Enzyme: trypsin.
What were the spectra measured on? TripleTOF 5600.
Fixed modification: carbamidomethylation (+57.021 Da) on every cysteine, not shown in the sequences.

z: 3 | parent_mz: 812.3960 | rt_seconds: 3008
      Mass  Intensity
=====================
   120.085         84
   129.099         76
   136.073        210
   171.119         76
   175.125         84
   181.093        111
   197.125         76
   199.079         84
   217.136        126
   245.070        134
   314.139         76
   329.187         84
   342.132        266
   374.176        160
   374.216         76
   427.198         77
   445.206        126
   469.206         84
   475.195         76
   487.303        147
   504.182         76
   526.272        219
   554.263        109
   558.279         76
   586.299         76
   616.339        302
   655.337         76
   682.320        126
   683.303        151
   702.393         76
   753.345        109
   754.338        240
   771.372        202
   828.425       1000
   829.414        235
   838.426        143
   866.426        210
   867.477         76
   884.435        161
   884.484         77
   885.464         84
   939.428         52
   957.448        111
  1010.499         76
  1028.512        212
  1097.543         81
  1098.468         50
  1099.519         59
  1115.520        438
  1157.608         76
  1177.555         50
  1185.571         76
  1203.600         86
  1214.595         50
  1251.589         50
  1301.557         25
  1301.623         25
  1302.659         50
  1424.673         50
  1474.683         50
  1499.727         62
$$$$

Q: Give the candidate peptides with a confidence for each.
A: QPTPFEALYSSVSAEPDELQAR (99%)

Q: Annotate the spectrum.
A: 342.132 -> int EPD, 374.216 -> y3, 445.206 -> int PFEA, 487.303 -> y4, 554.263 -> b5-17, 558.279 -> y10^2, 616.339 -> y5, 682.320 -> b6-18, 683.303 -> b6-17, 753.345 -> b7-18, 754.338 -> b7-17, 771.372 -> b7, 828.425 -> y7, 866.426 -> b8-18, 884.435 -> b8, 957.448 -> y8, 1010.499 -> y9-18, 1028.512 -> y9, 1097.543 -> y10-18, 1115.520 -> y10, 1214.595 -> y11, 1301.623 -> y12, 1302.659 -> b12-18